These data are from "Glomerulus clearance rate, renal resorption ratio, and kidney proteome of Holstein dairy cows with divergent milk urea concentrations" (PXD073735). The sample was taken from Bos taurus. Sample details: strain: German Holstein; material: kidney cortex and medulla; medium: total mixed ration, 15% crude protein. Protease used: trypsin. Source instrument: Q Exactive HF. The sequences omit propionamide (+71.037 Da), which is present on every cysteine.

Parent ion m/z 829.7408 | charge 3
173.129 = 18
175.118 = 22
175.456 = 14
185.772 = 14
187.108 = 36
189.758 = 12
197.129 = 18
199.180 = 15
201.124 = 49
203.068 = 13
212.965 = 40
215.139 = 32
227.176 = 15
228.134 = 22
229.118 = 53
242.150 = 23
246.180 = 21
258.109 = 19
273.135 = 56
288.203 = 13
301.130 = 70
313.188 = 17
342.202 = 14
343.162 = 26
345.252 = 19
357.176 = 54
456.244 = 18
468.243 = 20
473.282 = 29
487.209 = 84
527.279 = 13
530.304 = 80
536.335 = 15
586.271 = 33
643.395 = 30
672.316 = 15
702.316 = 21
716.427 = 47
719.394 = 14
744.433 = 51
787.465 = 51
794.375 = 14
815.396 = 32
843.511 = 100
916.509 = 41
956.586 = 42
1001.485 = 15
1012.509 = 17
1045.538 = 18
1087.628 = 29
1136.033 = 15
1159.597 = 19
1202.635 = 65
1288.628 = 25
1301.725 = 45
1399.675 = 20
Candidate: NWWVASIDVQENEEASANVVVK (confidence 0.99)
Chemical formula: C110H167N29O37
Monoisotopic mass: 2486.2078 Da
Precursor error: -2.9 ppm
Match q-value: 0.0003
Source protein: Dihydropteridine reductase (QDPR, Q3T0Z7)
Residues the ladder does not order: N1-W2, A5-Q10, S16-V19, V21-K22
Identified fragments:
mz,ion
173.13,y(3)++
246.18,y(2)+
273.14,a(2)+
301.13,b(2)+
313.19,internal NVV
343.16,internal DVQ
345.25,y(3)+
357.18,internal VQE
456.24,internal IDVQ
487.21,b(3)+
586.27,b(4)+
716.43,y(7)+
787.47,y(8)+
916.51,y(9)+
1045.54,y(10)+
1159.60,y(11)+
1288.63,y(12)+
1399.68,y(13)-NH3+